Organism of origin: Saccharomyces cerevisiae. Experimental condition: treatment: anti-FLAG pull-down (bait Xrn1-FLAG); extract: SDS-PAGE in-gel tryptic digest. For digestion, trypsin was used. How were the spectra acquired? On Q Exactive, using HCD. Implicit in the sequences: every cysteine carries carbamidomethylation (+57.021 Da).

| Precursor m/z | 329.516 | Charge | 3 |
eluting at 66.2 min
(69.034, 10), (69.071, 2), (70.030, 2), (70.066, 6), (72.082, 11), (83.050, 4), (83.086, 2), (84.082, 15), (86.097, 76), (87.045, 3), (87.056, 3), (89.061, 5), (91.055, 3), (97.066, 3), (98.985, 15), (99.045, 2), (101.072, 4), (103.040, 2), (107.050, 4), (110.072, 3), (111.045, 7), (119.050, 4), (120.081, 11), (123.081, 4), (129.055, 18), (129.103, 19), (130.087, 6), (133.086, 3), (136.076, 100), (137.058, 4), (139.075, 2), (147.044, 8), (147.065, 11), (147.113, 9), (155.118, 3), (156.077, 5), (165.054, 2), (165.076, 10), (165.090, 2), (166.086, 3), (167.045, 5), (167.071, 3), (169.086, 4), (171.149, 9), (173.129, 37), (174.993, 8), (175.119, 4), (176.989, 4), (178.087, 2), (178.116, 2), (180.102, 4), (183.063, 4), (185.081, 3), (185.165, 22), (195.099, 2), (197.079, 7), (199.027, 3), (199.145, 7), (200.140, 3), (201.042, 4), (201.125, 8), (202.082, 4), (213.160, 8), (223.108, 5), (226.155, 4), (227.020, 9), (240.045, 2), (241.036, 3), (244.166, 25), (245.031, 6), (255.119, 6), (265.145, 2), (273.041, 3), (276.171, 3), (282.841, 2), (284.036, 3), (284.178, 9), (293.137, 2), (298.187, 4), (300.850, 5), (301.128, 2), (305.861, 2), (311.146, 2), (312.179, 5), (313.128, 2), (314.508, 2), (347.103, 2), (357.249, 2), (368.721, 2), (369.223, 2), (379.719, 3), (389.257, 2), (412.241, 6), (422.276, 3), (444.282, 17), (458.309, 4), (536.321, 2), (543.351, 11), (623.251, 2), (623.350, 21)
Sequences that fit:
  YSISNFKK (confident, 99%)
Elemental formula: C46H71N11O13
Monoisotopic mass: 985.5233 Da
Share of listed intensity explained: 37%
Bonds covered: 6 of 7
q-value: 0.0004
Protein: Nonsense-mediated mRNA decay factor EBS1 (EBS1, Q03466)
Residues the ladder does not order: F6-K7
Annotated peaks: 147.11 -> y1 | 422.28 -> y3 | 536.32 -> y4 | 623.35 -> y5 | 312.18 -> y5(2+) | 368.72 -> y6(2+) | 412.24 -> y7(2+) | 129.10 -> y1-18 | 130.09 -> y1-17 | 223.11 -> a2 | 84.08 -> imm(K-17) | 86.10 -> imm(L/I) | 87.06 -> imm(N) | 120.08 -> imm(F) | 136.08 -> imm(Y)